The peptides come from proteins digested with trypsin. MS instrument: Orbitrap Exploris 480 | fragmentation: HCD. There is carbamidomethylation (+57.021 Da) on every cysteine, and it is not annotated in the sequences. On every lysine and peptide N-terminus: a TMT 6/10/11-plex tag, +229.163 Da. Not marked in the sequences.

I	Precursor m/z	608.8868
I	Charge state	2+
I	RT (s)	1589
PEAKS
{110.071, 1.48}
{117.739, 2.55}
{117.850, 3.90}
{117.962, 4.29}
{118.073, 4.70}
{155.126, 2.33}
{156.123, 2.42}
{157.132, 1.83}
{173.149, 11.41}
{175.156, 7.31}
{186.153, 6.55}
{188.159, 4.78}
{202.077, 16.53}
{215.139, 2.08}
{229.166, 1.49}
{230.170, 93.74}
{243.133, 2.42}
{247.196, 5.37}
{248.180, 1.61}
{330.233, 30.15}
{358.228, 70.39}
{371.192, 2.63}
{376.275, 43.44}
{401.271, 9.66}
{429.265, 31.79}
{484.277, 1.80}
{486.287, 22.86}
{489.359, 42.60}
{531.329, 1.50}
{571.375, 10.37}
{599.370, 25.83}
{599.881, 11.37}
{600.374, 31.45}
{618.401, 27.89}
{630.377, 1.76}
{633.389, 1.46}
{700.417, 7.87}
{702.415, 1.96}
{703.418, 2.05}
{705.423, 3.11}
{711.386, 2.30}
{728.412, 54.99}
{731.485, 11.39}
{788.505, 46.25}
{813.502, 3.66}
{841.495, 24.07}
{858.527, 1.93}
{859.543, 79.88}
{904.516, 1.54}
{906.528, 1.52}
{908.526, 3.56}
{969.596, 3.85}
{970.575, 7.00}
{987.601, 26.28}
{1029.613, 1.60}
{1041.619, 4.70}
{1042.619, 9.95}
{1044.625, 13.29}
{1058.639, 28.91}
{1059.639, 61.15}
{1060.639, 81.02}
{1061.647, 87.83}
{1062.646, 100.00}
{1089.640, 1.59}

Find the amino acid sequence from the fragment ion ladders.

The precursor ion at m/z 608.8868 carries charge 2+, so its neutral mass is 1215.759 Da.

y series, C-terminal end first, starting from the mass of water plus a proton (19.018):
y1 376.275: +357.257 = K(+229.16)
y2 489.359: +113.084 = L/I
y3 618.401: +129.042 = E
y4 731.485: +113.084 = L/I
y5 788.505: +57.020 = G
y6 859.543: +71.038 = A
MH+ minus the last y ion: 357.22 = Q with the terminal +229.16

b series, read from the N-terminus, beginning at a proton (1.007):
b1 358.228: +357.221 = Q with the terminal +229.16
b2 429.265: +71.037 = A
b3 486.287: +57.022 = G
b4 599.370: +113.083 = L/I
b5 728.412: +129.042 = E
b6 841.495: +113.083 = L/I
Delta (MH+ - H2O - last b): 357.26 = K(+229.16)

The peptide QAGLELK is the match, with a theoretical mass of 1215.759 Da. The mass differences alone cannot distinguish L from I.

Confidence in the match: secure
Annotated peaks: 215.139 = internal-LE-CO, 230.170 = whole tag, 243.133 = internal-LE, 330.233 = a1, 358.228 = b1, 371.192 = internal-AGLE, 376.275 = y1, 401.271 = a2, 429.265 = b2, 486.287 = b3, 489.359 = y2, 571.375 = a4, 599.370 = b4, 599.881 = parent-H2O++, 600.374 = parent-NH3++, 618.401 = y3, 700.417 = a5, 711.386 = b5-NH3, 728.412 = b5, 731.485 = y4, 788.505 = y5, 813.502 = a6, 841.495 = b6, 859.543 = y6